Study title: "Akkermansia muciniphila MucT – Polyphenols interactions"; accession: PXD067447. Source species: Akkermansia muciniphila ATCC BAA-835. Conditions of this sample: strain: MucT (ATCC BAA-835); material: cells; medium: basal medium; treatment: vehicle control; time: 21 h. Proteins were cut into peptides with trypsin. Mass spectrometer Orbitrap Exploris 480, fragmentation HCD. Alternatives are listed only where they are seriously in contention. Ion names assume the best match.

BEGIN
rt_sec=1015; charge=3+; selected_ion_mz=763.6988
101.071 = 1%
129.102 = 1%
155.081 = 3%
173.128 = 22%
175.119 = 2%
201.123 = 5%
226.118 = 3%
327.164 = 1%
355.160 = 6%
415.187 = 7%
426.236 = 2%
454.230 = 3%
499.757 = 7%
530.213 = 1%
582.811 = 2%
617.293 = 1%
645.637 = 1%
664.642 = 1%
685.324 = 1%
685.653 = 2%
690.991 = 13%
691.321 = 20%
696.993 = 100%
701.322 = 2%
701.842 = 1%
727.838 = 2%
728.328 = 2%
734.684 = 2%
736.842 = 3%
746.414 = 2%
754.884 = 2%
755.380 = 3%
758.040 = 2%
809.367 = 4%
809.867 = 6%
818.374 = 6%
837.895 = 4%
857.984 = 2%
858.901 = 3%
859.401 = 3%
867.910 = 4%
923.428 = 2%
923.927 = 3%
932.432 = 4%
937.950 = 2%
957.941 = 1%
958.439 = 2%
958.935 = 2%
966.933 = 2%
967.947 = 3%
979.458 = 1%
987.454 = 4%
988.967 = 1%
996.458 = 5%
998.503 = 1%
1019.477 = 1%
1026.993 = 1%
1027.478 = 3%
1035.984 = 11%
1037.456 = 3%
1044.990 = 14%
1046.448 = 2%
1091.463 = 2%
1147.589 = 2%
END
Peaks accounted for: 155.081: int. PG; 173.128: a2; 175.119: y1; 201.123: b2; 226.118: int. PGA; 355.160: int. PGAE; 415.187: y3; 426.236: b5; 454.230: int. PGAEV; 499.757: y8 2+; 530.213: y4; 617.293: int. PGAEVY; 664.642: y18 3+; 696.993: y19 3+; 701.322: y12 2+; 727.838: y13-H2O 2+; 728.328: y13-NH3 2+; 734.684: y20 3+; 736.842: y13 2+; 809.367: y14-H2O 2+; 809.867: y14-NH3 2+; 818.374: y14 2+; 858.901: y15-H2O 2+; 859.401: y15-NH3 2+; 867.910: y15 2+; 923.428: y16-H2O 2+; 923.927: y16-H2O 2+ M+1; 932.432: y16 2+; 937.950: b18 2+; 958.935: y17-H2O 2+; 967.947: y17 2+; 987.454: y18-H2O 2+; 996.458: y18 2+; 998.503: y8; 1035.984: y19-H2O 2+; 1044.990: y19 2+
Candidates:
- SLPGAEVYASSNDGRVRDHCR (almost certain)
Mods: none; Monoisotopic mass: 2288.0716 Da; Intensity explained: 76%; Bonds covered: 13 of 20; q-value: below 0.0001; Protein: Transcription termination factor Rho (rho, B2UQ10); Organism: Akkermansia muciniphila